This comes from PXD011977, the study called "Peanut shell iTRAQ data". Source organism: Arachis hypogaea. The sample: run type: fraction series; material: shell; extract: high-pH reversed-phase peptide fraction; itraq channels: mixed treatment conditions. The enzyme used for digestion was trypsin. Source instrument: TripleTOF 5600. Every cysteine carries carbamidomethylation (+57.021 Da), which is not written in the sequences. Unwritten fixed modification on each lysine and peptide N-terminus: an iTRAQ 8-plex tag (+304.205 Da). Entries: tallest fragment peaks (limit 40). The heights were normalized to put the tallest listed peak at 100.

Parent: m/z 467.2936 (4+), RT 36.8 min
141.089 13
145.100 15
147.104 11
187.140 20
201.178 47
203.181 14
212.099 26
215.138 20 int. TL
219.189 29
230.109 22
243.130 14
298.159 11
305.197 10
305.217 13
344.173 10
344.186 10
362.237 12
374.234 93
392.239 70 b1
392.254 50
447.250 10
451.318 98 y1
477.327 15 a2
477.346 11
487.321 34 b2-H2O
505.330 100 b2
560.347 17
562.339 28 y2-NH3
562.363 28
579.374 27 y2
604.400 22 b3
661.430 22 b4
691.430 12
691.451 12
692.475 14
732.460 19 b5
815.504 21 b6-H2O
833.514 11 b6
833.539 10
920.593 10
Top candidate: SIVGATLEVIQK
Confidence: 0.99
Modifications: only the fixed ones
Chemical formula: C70[13C]14H148N20[15N]2O24
Theoretical neutral mass: 1865.1447 Da
Precursor neutral mass: 1865.145 Da